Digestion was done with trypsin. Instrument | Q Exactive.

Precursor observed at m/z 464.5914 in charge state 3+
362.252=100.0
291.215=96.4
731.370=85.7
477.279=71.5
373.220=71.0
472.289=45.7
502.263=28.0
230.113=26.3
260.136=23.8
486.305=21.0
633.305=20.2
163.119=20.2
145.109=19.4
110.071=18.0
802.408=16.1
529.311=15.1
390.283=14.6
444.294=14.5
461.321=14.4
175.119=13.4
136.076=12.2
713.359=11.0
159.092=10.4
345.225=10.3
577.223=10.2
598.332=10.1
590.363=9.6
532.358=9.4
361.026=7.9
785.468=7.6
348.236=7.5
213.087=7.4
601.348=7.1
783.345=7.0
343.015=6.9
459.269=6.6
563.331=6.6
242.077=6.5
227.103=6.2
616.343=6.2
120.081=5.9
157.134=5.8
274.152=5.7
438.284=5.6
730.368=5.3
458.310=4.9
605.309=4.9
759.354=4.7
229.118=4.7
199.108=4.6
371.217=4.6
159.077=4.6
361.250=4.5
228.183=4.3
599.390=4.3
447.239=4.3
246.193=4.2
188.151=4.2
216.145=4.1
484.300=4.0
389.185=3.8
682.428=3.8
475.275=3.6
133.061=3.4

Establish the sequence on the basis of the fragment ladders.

Since the precursor at m/z 464.5914 has charge 3+, its neutral mass is 1390.752 Da.

With water plus a proton (19.018) as the starting point, the y ladder from the C-terminus reads:
y1 291.215: +272.197 = K(+144.10)
y2 362.252: +71.037 = A
y3 477.279: +115.027 = D
y4 590.363: +113.084 = L/I
From the last y ion to the whole peptide (MH+): 801.40 = a gap, not read here

b series, N-terminal residue first, counted from a proton (1.007):
b1 260.136: +259.129 = D with the terminal +144.10
b2 373.220: +113.084 = L/I
b3 472.289: +99.069 = V
b4 529.311: +57.022 = G
b5 616.343: +87.032 = S
b6 731.370: +115.027 = D
b7 802.408: +71.038 = A

The matched peptide reads (itraq4)-DLVGSDALDAK(itraq4) and has a calculated mass of 1390.755 Da. The mass differences alone cannot distinguish L from I.

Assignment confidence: 99%
Peak annotations: 291.22 y1; 362.25 y2; 477.28 y3; 590.36 y4; 260.14 b1; 373.22 b2; 472.29 b3; 529.31 b4; 616.34 b5; 731.37 b6; 802.41 b7; 459.27 y3-H2O; 598.33 b5-H2O; 713.36 b6-H2O; 345.23 a2; 444.29 a3; 229.12 int LD; 145.11 whole tag